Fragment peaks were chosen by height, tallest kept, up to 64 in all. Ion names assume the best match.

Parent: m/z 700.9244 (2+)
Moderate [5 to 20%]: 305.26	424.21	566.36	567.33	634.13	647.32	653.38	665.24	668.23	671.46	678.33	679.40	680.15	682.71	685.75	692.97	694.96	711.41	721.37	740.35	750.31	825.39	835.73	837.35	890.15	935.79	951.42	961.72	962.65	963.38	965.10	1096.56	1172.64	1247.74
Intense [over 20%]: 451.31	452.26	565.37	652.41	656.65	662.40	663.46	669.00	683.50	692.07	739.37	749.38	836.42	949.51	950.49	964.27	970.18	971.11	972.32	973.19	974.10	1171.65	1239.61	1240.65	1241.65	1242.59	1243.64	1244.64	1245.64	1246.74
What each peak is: a1 at 424.21 | y1 at 451.31 | b1 at 452.26 | y2 or b2 at 565.37 | b3 at 652.41 | b3 iso1 at 653.38 | y3 at 662.40 | y3 iso1 at 663.46 | precursor-H2O++ at 692.07 | a4 at 711.41 | b4-H2O at 721.37 | b4 at 739.37 | b4 iso1 at 740.35 | y4 at 749.38 | y4 iso1 at 750.31 | y5 at 836.42 | y5 iso1 at 837.35 | y6 at 949.51
Leading candidate: [TMTpro]-FLSSPNK[TMTpro]
Confidence: secure, 98%
Elemental formula: C52[13C]14H107N11[15N]4O17 | Theoretical neutral mass: 1399.8320 Da | Mass error: +1.6 ppm | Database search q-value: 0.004 | Source protein: Potassium voltage-gated channel subfamily B member 2 (KCNB2, Q92953) | Position in protein: 252-258 | Precursor neutral mass: 1399.834 Da | Order not shown by the fragments: P5-N6

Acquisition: organism=Homo sapiens. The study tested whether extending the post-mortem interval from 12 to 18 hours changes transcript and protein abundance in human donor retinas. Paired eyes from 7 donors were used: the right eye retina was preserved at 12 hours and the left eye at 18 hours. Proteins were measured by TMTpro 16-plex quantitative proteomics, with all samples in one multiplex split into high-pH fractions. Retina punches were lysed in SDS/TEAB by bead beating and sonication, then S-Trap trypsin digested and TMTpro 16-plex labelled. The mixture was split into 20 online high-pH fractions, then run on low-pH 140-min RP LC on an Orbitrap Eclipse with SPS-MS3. Recorded for this sample: material: retina (macular punch inferior to fovea); mixed in multiplex: post-mortem interval 12 h and 18 h, 7 donors; fraction: high pH fraction 35% acetonitrile. Proteins were cut into peptides with trypsin. For these measurements the instrument was Orbitrap Eclipse and fragmentation was done by CID. The fragment scans are low resolution (about ±0.5 m/z).